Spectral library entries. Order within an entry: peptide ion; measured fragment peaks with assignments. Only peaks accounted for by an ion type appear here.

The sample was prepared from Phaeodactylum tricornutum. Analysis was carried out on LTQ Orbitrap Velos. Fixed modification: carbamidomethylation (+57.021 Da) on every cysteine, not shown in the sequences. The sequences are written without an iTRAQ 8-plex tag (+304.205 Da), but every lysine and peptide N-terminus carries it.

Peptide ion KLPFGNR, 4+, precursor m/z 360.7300
(369.258, 999) b(1) 2+
(590.305, 675) y(5)
(493.252, 315) y(4)
(425.800, 244) b(2) 2+
(295.656, 237) y(5) 2+
(346.183, 160) y(3)
(217.134, 75) int. PF-CO
(175.119, 61) y(1)
(305.215, 52) whole tag
(573.278, 48) y(5)-NH3
(476.225, 32) y(4)-NH3
(245.129, 23) int. PF
(329.157, 22) y(3)-NH3
(158.093, 21) y(1)-NH3
(272.135, 18) y(2)-NH3
(703.388, 16) y(6)
(302.151, 13) int. PFG
Estimated confidence: secure, 99%